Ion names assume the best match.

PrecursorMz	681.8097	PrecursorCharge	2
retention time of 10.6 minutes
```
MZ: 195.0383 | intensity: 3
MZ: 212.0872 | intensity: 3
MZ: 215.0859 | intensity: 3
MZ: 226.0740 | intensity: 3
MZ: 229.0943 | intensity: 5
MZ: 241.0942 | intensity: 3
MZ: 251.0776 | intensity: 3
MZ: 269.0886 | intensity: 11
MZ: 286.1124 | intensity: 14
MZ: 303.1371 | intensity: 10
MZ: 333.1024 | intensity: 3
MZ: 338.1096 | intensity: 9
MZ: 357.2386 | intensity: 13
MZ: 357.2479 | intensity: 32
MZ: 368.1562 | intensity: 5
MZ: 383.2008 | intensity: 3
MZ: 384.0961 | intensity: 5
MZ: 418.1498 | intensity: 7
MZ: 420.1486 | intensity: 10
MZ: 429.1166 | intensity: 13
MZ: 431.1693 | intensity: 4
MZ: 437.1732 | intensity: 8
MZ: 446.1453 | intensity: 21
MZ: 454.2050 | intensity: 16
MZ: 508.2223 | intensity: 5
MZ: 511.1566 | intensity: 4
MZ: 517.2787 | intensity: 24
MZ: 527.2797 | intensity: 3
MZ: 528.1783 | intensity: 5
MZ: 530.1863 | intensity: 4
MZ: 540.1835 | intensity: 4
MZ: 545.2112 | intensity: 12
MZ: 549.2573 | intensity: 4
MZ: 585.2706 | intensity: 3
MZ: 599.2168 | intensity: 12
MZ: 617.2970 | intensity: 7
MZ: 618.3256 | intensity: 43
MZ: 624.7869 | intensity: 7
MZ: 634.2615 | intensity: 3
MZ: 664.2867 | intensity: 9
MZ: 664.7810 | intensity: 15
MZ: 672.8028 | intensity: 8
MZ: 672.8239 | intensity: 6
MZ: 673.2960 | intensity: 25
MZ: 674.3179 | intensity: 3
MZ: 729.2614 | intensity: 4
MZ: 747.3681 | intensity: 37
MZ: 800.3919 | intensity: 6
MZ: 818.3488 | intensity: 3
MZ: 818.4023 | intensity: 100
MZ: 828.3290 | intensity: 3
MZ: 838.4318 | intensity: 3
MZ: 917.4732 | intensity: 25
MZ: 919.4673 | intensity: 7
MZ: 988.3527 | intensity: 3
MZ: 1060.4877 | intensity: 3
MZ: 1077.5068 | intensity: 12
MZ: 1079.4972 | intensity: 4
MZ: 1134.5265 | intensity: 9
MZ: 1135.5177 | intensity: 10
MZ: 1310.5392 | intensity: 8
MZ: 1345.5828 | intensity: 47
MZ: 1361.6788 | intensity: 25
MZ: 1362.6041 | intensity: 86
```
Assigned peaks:
  357.2479 y3 +PLK
  517.2787 y4 +C(cam)
  618.3256 y5 +T
  747.3681 y6 +E
  818.4023 y7 +A
  917.4732 y8 +V
  1077.5068 y9 +C(cam)
  1134.5265 y10 +G
  624.7869 y11^2 +N
  229.0943 b2 +NN
  286.1124 b3 +G
  446.1453 b4 +C(cam)
  545.2112 b5 +V
  800.3919 y7-H2O
  1060.4877 y9-NH3
  269.0886 b3-NH3
  429.1166 b4-NH3
  599.2168 b6-NH3
  828.3290 b8-H2O
  988.3527 b9-H2O
  418.1498 a4
  672.8028 p-H2O^2
  673.2960 p-NH3^2
  1362.6041 p
  431.1693 internal-NGC(cam)V
Call: NNGC(cam)VAETC(cam)PLK (prob. 99%)
Elemental formula: C54H91N17O20S2 | Precursor error: -1.4 ppm | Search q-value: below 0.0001 | Order taken from the database: P10-K12

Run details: The sample was obtained from Akkermansia muciniphila ATCC BAA-835. The sample: strain: ATCC BAA-835; treatment: monoculture; medium: BHI base medium; material: cell pellet; time: 24 h. The proteins had been digested by trypsin. Analysis was carried out on timsTOF Pro.